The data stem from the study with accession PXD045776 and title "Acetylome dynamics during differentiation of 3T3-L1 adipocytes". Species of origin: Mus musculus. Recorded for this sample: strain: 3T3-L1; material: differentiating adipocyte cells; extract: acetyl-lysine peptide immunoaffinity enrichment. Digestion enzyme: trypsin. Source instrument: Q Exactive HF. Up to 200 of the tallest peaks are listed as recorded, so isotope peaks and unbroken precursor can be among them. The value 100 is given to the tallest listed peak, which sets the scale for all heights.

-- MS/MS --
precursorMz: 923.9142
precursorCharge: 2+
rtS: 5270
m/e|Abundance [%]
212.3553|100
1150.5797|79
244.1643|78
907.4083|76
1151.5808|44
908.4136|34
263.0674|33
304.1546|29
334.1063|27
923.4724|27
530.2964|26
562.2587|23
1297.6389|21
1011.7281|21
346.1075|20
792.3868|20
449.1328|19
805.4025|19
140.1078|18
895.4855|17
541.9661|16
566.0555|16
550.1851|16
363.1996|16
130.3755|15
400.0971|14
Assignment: GEM[+15.9949]DTFPTFK[+56.0262]FDDPK
Conf.: possible
Precursor neutral mass: 1845.814 Da
Fragment ions:
ion	m/z
y2	244.16
b3	334.11
b4	449.13
int(PTFK[+56.0262])	530.30
b5	550.19
int(PTFK[+56.0262]FD)	792.39
y6	805.40
y9	1150.58
y9 isotope	1151.58
y10	1297.64